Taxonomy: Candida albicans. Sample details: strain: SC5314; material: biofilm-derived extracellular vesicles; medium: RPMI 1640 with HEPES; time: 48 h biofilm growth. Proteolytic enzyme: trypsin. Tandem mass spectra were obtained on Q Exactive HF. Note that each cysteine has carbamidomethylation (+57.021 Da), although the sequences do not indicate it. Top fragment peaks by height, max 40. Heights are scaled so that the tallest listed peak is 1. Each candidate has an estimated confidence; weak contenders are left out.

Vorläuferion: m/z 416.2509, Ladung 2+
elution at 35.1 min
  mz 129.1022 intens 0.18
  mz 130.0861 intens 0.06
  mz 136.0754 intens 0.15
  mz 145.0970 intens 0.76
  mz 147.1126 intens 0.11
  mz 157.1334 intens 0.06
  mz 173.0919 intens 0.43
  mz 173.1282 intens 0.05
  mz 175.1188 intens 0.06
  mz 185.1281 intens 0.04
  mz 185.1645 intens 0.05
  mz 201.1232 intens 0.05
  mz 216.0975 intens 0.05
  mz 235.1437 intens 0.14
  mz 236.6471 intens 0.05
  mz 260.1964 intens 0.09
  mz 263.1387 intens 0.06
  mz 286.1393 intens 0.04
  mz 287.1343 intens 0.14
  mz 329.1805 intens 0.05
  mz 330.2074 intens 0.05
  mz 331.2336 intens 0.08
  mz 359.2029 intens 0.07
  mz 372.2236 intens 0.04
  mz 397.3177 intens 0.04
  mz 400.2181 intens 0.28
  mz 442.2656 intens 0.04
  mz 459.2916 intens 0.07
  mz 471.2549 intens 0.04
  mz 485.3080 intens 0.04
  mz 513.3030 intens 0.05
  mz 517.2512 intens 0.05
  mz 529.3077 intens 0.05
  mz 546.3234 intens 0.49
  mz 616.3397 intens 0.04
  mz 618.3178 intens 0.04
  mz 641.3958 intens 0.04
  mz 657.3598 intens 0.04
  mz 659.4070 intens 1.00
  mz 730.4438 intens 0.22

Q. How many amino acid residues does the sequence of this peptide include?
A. The peptide is 8 residues long.

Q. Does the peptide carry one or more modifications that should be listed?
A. No.

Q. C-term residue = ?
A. Lysine, written K.

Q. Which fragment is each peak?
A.
  147.1126 y1
  260.1964 y2
  331.2336 y3
  459.2916 y4
  546.3234 y5
  659.4070 y6
  330.2074 y6(2+)
  730.4438 y7
  173.0919 b2
  129.1022 y1-H2O
  130.0861 y1-NH3
  442.2656 y4-NH3
  641.3958 y6-H2O
  145.0970 a2
  157.1334 int. AL-CO
  173.1282 int. LS-CO
  185.1281 int. AL
  201.1232 int. LS
  216.0975 int. SQ
  287.1343 int. SQA
  329.1805 int. LSQ
  400.2181 int. ALSQ

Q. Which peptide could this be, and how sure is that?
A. TALSQAIK, almost certain, 99%

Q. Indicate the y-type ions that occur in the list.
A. y1, y2, y3, y4, y5, y6 and y7.

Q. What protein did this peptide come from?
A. Proteasome subunit beta (PRE3, A0A1D8PK85), residues 179 to 186.

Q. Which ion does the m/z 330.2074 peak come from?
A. Peak m/z 330.2074 -> y6(2+): the last 6 residues (LSQAIK), charge 2+.

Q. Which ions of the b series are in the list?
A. b2.